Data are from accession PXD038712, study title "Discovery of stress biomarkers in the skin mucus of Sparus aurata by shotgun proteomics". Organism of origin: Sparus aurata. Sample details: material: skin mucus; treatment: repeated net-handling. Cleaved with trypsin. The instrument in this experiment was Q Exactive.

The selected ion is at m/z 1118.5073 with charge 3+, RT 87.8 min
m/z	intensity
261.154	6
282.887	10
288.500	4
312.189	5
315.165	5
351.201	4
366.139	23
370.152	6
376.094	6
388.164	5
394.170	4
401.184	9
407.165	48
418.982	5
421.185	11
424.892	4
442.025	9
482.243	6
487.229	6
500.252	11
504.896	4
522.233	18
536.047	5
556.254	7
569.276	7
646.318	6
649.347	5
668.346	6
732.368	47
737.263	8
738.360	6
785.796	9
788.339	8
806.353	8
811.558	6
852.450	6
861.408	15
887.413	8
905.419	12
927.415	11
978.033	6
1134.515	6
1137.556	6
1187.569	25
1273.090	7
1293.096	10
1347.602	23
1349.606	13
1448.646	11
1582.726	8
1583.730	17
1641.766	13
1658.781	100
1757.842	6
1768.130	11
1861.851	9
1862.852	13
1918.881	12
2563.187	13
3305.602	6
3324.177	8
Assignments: 261.154 [y2 +NK]; 421.185 [y3 +C[+57.0215]]; 522.233 [y4 +T]; 732.368 [y6 +PI]; 861.408 [y7 +E]; 1187.569 [y10 +PTQ]; 1347.602 [y11 +C[+57.0215]]; 1448.646 [y12 +T]; 1658.781 [y14 +PL]; 1757.842 [y15 +V]; 2563.187 [y22]; 388.164 [b3 +QC[+57.0215]V]; 1641.766 [y14-NH3]; 1273.090 [y22-H2O++]; 370.152 [b3-H2O]; 312.189 [PLT internal]; 315.165 [SVQ internal]; 487.229 [VQC[+57.0215]V internal]; 569.276 [PLTC[+57.0215]P internal]
Match: QC[+57.0215]VC[+57.0215]DKVTMSVQC[+57.0215]VPLTC[+57.0215]PTQEPITC[+57.0215]NK, high
Mods: carbamidomethylation on C2, carbamidomethylation on C4, carbamidomethylation on C13, carbamidomethylation on C18 and carbamidomethylation on C26 | Chemical formula: C136H229N39O47S6 | Calculated mass: 3352.5052 Da | Intensity explained: 46% | Neutral mass: 3352.500 Da | Stretches of unproven order: Q1-V3, C4-K6, V7-C13, P15-L16, P19-Q21, P23-I24, N27-K28